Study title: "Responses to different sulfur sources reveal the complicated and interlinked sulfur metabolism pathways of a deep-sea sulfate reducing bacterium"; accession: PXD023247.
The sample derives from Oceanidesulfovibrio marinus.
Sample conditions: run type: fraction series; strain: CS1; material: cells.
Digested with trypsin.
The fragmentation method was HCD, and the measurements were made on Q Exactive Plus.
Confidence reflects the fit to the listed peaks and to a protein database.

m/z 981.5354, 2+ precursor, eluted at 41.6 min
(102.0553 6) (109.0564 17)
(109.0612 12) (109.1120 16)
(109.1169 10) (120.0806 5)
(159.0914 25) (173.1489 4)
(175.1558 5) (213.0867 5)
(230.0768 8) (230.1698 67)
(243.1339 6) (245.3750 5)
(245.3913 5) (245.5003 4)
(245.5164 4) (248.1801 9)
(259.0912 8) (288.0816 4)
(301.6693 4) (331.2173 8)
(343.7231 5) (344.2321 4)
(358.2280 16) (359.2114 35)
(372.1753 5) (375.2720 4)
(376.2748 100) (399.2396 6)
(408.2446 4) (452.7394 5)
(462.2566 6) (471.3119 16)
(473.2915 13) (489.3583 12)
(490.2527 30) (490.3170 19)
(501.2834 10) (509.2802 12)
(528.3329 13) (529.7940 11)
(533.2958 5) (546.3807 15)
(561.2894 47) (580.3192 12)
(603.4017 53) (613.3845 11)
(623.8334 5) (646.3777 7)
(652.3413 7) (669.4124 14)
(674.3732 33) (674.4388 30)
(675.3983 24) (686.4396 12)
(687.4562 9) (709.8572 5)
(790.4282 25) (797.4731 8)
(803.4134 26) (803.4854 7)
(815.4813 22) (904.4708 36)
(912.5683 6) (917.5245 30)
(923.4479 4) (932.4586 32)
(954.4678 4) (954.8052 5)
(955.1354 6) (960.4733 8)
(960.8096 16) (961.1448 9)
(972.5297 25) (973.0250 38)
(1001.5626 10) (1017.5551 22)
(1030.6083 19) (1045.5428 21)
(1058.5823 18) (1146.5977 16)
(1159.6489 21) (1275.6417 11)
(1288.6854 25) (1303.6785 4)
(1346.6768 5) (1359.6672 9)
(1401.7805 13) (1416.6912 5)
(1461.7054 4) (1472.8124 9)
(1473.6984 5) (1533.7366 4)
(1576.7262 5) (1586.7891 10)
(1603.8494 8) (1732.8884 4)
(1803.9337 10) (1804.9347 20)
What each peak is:
m/z 102.0553: immonium E
m/z 230.1698: whole tag
m/z 243.1339: int IE
m/z 259.0912: int EE
m/z 331.2173: a(1)
m/z 359.2114: b(1)
m/z 372.1753: int IEE
m/z 376.2748: y(1)
m/z 462.2566: a(2)
m/z 489.3583: y(2)
m/z 490.2527: b(2)
m/z 533.2958: a(3)
m/z 546.3807: y(3)
m/z 561.2894: b(3)
m/z 603.4017: y(4)
m/z 646.3777: a(4)
m/z 674.3732: b(4)
m/z 674.4388: y(5)
m/z 803.4134: b(5)
m/z 803.4854: y(6)
m/z 917.5245: y(7)
m/z 932.4586: b(6)
m/z 972.5297: p-H2O^2
m/z 973.0250: p-NH3^2
m/z 1030.6083: y(8)
m/z 1045.5428: b(7)
m/z 1159.6489: y(9)
m/z 1288.6854: y(10)
m/z 1359.6672: b(10)
m/z 1401.7805: y(11)
m/z 1416.6912: b(11)
m/z 1472.8124: y(12)
m/z 1473.6984: b(12)
m/z 1586.7891: b(13)
m/z 1603.8494: y(13)
Leading candidate: (+229.16)-EMAIEEINEAGGIK(+229.16)
Probability: 99%
Calculated mass: 1961.0545 Da
Mass error: +0.9 ppm
Intensity explained: 54%
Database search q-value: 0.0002
Observed mass: 1961.056 Da